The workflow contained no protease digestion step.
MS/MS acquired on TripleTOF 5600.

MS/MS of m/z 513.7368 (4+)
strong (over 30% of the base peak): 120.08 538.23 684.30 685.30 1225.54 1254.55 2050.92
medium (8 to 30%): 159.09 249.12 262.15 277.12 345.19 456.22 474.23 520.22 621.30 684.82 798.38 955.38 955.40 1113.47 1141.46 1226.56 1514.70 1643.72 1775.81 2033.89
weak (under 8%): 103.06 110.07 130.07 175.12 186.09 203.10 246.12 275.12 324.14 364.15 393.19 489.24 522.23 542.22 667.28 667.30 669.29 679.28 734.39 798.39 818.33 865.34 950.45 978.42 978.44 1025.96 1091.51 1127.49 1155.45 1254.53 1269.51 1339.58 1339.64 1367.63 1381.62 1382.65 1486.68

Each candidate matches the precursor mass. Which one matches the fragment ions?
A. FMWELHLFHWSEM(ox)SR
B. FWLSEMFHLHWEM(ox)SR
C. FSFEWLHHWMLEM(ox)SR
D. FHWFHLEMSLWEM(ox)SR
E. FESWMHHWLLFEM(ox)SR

Choice E (FESWMHHWLLFEM(ox)SR).

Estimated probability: 0.99
Interpreted peaks: imm H 110.07, imm F 120.08, imm W 159.09, y1 175.12, a2 249.12, y2 262.15, int(HH) 275.12, b2 277.12, int(HW) 324.14, y3-CH4SO 345.19, b3 364.15, y4-CH4SO 474.23, y4-H2O 520.22, y4 538.23, int(SWMH) 542.22, y5-CH4SO 621.30, y5-H2O 667.28, y5 685.30, y6-CH4SO 734.39, y6 798.38, b6 818.33, b7 955.38, a8 1113.47, b8 1141.46, a9 1226.56, b9 1254.55, a10 1339.64, b10 1367.63, b11 1514.70, b12 1643.72, y13 1775.81